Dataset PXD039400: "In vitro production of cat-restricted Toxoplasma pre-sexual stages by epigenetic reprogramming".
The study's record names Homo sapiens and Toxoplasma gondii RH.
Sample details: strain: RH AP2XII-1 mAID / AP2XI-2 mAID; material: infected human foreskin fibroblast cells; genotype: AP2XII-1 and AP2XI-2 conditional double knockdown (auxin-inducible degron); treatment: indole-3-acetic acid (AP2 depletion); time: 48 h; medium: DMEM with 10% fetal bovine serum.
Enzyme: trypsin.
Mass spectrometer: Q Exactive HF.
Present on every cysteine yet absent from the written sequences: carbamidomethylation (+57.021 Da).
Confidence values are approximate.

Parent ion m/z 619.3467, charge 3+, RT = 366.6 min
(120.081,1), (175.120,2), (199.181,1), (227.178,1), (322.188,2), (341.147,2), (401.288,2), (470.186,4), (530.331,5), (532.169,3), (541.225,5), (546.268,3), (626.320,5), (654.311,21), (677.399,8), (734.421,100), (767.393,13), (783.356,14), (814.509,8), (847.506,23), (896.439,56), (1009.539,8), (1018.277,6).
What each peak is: 120.081 [F immonium], 175.120 [y1], 199.181 [int LL-CO], 227.178 [int LL], 341.147 [int PGGE], 401.288 [y3], 470.186 [int PGGEE], 530.331 [y4], 541.225 [int PGGEEA], 626.320 [a7], 654.311 [b7], 677.399 [y5], 734.421 [y6], 767.393 [b8], 847.506 [y7], 896.439 [b9]
Interpretation: IPGGEEALELLGFELLR (confidence 99%)
Mods: none; Theoretical neutral mass: 1855.0091 Da; Mass error: +4.9 ppm; Cleavages seen: 9 of 16; Species: Toxoplasma gondii; Observed mass: 1855.018 Da